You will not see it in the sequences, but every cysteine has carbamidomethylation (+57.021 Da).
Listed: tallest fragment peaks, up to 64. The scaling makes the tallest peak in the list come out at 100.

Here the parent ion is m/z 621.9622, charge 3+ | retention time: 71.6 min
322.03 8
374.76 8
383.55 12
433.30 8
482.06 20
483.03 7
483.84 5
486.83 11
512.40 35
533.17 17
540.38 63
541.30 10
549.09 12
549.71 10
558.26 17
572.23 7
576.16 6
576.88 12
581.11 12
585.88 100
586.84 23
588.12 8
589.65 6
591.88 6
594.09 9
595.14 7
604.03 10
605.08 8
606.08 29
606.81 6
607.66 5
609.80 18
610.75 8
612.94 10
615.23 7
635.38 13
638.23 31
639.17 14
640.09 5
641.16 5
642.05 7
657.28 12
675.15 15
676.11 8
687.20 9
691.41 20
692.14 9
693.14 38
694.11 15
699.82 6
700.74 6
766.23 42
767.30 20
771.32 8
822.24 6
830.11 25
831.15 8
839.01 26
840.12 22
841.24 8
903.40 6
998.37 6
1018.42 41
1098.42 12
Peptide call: SVDYEVFGTVQGVCFR with an M+1 precursor
Conf.: 0.90
Elemental formula: C83H123N21O26S
Theoretical neutral mass: 1861.8669 Da
Matched intensity: 57%
Precursor neutral mass: 1862.865 Da (M+1 peak)
Peak assignments:
322.03 8 y2+
374.76 8 n/a
383.55 12 y6++
433.30 8 y7++
482.06 20 y3+
483.03 7 y3+ M+1
483.84 5 n/a
486.83 11 n/a
512.40 35 y9++
533.17 17 n/a
540.38 63 b10-H2O++
541.30 10 n/a
549.09 12 b10++
549.71 10 n/a
558.26 17 n/a
572.23 7 n/a
576.16 6 b5-H2O+
576.88 12 n/a
581.11 12 y4+
585.88 100 y10++
586.84 23 n/a
588.12 8 n/a
589.65 6 n/a
591.88 6 n/a
594.09 9 b5+
595.14 7 n/a
604.03 10 n/a
605.08 8 n/a
606.08 29 n/a
606.81 6 n/a
607.66 5 n/a
609.80 18 n/a
610.75 8 n/a
612.94 10 n/a
615.23 7 n/a
635.38 13 y11++
638.23 31 y5+
639.17 14 y5+ M+1
640.09 5 n/a
641.16 5 n/a
642.05 7 n/a
657.28 12 n/a
675.15 15 b6-H2O+
676.11 8 b6-H2O+ M+1
687.20 9 n/a
691.41 20 b13++
692.14 9 n/a
693.14 38 b6+
694.11 15 b6+ M+1
699.82 6 y12++
700.74 6 n/a
766.23 42 y6+
767.30 20 y6+ M+1
771.32 8 b14++
822.24 6 b7-H2O+
830.11 25 n/a
831.15 8 n/a
839.01 26 y14++
840.12 22 n/a
841.24 8 n/a
903.40 6 n/a
998.37 6 b9+
1018.42 41 n/a
1098.42 12 n/a

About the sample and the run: Protein digestion was performed with trypsin. Fragmentation | CID. Low-resolution MS/MS; allow 0.5 m/z on fragment masses.